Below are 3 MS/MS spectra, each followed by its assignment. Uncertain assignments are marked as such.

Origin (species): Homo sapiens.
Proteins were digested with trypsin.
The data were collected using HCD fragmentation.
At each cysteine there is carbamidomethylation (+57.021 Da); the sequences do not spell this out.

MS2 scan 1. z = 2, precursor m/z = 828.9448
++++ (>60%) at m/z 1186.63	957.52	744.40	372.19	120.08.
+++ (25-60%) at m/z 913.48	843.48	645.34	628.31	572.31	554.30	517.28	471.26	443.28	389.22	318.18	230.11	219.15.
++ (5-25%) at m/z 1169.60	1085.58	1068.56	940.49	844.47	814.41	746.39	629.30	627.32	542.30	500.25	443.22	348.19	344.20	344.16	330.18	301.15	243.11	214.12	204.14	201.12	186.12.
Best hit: (pyro)-QLFVTQNVVQQANGK
Confidence: very strong, 99%
Close rivals: none in contention
Calculated monoisotopic mass: 1655.8631 Da
From protein: Cell division cycle protein 20 homolog B (CDC20B, Q86Y33)
Precursor neutral mass: 1655.875 Da
Order not shown by the fragments: Q1-F3, G14-K15
Peak assignments: 204.14 y2 +GK | 318.18 y3 +N | 389.22 y4 +A | 517.28 y5 +Q | 645.34 y6 +Q | 744.40 y7 +V | 843.48 y8 +V | 957.52 y9 +N | 1085.58 y10 +Q | 1186.63 y11 +T | 372.19 b3 +(pyro)-QLF | 471.26 b4 +V | 572.31 b5 +T | 814.41 b7 +QN | 913.48 b8 +V | 186.12 y2-H2O | 301.15 y3-NH3 | 500.25 y5-NH3 | 628.31 y6-NH3 | 940.49 y9-NH3 | 1068.56 y10-NH3 | 1169.60 y11-NH3 | 554.30 b5-H2O | 344.20 a3 | 201.12 internal-VT | 214.12 internal-NV | 230.11 internal-TQ | 243.11 internal-QN | 330.18 internal-FVT-H2O | 344.16 internal-TQN | 348.19 internal-FVT | 120.08 imm F

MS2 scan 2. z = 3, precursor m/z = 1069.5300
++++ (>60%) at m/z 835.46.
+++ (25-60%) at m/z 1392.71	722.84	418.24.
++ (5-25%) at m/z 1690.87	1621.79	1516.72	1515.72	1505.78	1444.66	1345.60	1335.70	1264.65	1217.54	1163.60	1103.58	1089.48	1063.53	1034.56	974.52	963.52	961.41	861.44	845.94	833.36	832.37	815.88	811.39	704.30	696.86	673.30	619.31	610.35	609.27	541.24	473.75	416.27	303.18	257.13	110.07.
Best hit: LYQHYQQQQQVAGGALGATEAQPQGHLQR at M+1
Confidence: very weak, 15%
Close rivals: LYQHYQQQQQ(deam)VAGGALGATEAQPQGHLQR [very weak, 15%]; LYQHYQQQQ(deam)QVAGGALGATEAQPQGHLQR [very weak, 15%]; LYQHYQQQ(deam)QQVAGGALGATEAQPQGHLQR [very weak, 10%]
Precursor neutral mass: 3205.568 Da (M+1 peak)
Peak assignments under the best match: 303.18 y2 +QR | 416.27 y3 +L | 610.35 y5 +GH | 835.46 y7 +PQ | 418.24 y7^2+ | 963.52 y8 +Q | 1034.56 y9 +A | 1163.60 y10 +E | 1264.65 y11 +T | 1335.70 y12 +A | 1392.71 y13 +G | 696.86 y13^2+ | 1505.78 y14 +L | 1690.87 y17 +GGA | 845.94 y17^2+ | 473.75 y8-NH3^2+ | 1063.53 p-NH3^3+ | 257.13 internal-QQ | 110.07 imm H

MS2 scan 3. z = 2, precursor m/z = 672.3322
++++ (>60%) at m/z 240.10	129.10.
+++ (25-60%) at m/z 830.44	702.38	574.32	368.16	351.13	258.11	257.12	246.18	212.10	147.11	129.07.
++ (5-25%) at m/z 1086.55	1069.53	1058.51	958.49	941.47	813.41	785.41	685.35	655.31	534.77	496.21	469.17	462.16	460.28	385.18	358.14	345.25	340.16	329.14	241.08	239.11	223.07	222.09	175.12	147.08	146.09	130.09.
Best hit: Q(deam)QQQQQNDVVK
Confidence: moderate, 65%
Close rivals: QQQQQQNDVVK at M+1 [very weak, 20%]; QQ(deam)QQQQNDVVK [very weak, 10%]
From protein: Ras-related protein Rab-35 (RAB35, Q15286)
Precursor neutral mass: 1342.650 Da
Peak assignments under the best match: 147.11 y1 +K | 246.18 y2 +V | 345.25 y3 +V | 460.28 y4 +D | 574.32 y5 +N | 702.38 y6 +Q | 830.44 y7 +Q | 958.49 y8 +Q | 1086.55 y9 +Q | 258.11 b2 +Q(deam)Q | 129.10 y1-H2O | 130.09 y1-NH3 | 685.35 y6-NH3 | 813.41 y7-NH3 | 941.47 y8-NH3 | 1069.53 y9-NH3 | 534.77 y9-H2O^2+ | 240.10 b2-H2O | 241.08 b2-NH3 | 368.16 b3-H2O | 496.21 b4-H2O | 257.12 internal-QQ | 329.14 internal-NDV | 358.14 internal-QND | 385.18 internal-QQQ